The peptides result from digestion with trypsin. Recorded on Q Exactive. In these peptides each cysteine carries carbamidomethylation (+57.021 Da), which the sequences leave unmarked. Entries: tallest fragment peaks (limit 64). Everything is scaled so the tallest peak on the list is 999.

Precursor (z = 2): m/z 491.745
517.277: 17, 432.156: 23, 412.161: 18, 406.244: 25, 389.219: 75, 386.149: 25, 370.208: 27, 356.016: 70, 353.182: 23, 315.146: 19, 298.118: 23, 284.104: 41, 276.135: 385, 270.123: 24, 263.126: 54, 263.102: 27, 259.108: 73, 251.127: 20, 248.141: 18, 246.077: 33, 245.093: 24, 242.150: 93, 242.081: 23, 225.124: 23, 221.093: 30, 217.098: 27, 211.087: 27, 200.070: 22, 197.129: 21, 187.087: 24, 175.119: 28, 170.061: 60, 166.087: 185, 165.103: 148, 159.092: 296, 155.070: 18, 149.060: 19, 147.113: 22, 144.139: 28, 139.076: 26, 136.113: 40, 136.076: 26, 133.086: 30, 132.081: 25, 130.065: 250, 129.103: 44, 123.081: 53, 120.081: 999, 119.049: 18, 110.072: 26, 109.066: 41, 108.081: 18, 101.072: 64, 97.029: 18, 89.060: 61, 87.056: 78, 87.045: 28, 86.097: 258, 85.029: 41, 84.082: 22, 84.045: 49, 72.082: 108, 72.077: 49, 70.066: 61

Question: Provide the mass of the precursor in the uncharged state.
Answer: 981.475 Da = 2 × (m/z − 1.00728).

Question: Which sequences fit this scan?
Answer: FQLQWNF - fairly confident, 85%

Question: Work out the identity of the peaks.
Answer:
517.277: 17 [b4], 432.156: 23 [?], 412.161: 18 [?], 406.244: 25 [?], 389.219: 75 [b3], 386.149: 25 [?], 370.208: 27 [QLQ internal], 356.016: 70 [?], 353.182: 23 [?], 315.146: 19 [QW internal], 298.118: 23 [?], 284.104: 41 [?], 276.135: 385 [b2], 270.123: 24 [?], 263.126: 54 [?], 263.102: 27 [y2-NH3], 259.108: 73 [b2-NH3], 251.127: 20 [?], 248.141: 18 [a2], 246.077: 33 [?], 245.093: 24 [?], 242.150: 93 [QL internal], 242.081: 23 [?], 225.124: 23 [?], 221.093: 30 [?], 217.098: 27 [?], 211.087: 27 [?], 200.070: 22 [?], 197.129: 21 [?], 187.087: 24 [?], 175.119: 28 [?], 170.061: 60 [?], 166.087: 185 [y1], 165.103: 148 [?], 159.092: 296 [immonium W], 155.070: 18 [?], 149.060: 19 [?], 147.113: 22 [?], 144.139: 28 [?], 139.076: 26 [?], 136.113: 40 [?], 136.076: 26 [?], 133.086: 30 [?], 132.081: 25 [?], 130.065: 250 [?], 129.103: 44 [?], 123.081: 53 [?], 120.081: 999 [immonium F], 119.049: 18 [?], 110.072: 26 [?], 109.066: 41 [?], 108.081: 18 [?], 101.072: 64 [immonium Q], 97.029: 18 [?], 89.060: 61 [?], 87.056: 78 [immonium N], 87.045: 28 [?], 86.097: 258 [immonium L/I], 85.029: 41 [?], 84.082: 22 [?], 84.045: 49 [immonium Q-NH3], 72.082: 108 [?], 72.077: 49 [?], 70.066: 61 [?]

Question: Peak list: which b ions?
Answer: b2, b3 and b4.